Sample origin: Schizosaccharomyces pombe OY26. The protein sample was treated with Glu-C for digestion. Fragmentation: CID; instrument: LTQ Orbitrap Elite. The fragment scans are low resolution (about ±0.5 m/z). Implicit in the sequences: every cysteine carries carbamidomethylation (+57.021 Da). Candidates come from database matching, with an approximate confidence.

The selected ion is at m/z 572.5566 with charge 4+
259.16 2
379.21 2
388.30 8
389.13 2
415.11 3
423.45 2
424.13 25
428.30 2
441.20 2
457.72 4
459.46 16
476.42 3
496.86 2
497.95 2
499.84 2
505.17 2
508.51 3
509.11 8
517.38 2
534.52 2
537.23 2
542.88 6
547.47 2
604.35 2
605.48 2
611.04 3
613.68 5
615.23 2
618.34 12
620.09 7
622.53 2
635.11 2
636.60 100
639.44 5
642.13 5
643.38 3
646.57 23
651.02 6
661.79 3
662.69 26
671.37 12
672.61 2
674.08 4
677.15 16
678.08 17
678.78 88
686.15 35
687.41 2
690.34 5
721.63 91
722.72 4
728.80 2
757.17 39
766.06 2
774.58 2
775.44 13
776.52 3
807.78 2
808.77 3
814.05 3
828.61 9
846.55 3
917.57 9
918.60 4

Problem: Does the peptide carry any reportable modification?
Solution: No.

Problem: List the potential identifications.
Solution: RFTAADLAAVPEESRKQVLGE (prob. 99%)

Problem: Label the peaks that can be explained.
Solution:
b3-NH3 or b7^2 388.30
b8^2 424.13
b4 476.42
b10^2 509.11
b5 547.47
y11^2 636.60
y12^2 686.15
y13^2 721.63
y14^2 757.17
b7 775.44
b7 iso1 776.52
b8-H2O 828.61
b8 846.55
b9 917.57
b9 iso1 918.60

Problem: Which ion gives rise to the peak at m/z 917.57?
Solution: Peak m/z 917.57 -> b9: the first 9 residues (RFTAADLAA), charge 1+.